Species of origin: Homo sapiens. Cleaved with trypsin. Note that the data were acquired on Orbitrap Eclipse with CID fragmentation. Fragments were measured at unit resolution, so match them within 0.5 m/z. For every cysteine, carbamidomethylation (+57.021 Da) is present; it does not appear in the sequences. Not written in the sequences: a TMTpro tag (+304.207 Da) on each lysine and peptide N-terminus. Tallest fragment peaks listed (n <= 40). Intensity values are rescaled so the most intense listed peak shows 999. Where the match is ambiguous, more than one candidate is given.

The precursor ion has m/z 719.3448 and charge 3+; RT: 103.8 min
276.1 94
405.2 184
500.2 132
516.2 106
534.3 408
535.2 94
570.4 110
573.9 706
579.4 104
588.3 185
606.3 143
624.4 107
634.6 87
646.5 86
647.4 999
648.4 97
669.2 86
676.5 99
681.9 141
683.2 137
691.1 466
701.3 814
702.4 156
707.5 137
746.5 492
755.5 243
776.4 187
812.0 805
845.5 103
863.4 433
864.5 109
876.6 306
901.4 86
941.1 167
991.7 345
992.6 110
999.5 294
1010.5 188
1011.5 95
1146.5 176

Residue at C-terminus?
Arginine, i.e. R.

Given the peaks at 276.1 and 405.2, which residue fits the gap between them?
A residue mass of 129.0, that of glutamate (E), matches the observed gap of 129.1.

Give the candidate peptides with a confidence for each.
TAFMDEFFSEIEETR (prob. 99%)

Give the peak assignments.
276.1 y2, 405.2 y3, 516.2 y4-18, 534.3 y4, 535.2 y4+i, 570.4 y9-18^2, 573.9 b7^2, 579.4 y9^2, 606.3 b3-18, 624.4 b3, 647.4 y5 or b8^2, 681.9 b9-18^2, 691.1 b9^2, 701.3 y11^2, 746.5 b10-18^2, 755.5 b4 or b10^2, 776.4 y6, 812.0 b11^2, 863.4 y7, 864.5 y7+i, 876.6 b12^2, 941.1 b13^2, 991.7 b14^2, 999.5 b6, 1010.5 y8, 1011.5 y8+i, 1146.5 b7

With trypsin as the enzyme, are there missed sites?
None present.

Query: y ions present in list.
y2, y3, y4, y6, y7, y8, y9 and y11.

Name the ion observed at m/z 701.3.
For m/z 701.3, the assignment is y11^2: the last 11 residues (DEFFSEIEETR), charge 2+.

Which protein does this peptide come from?
Syntaxin-3 (STX3, Q13277), residues 29 to 43.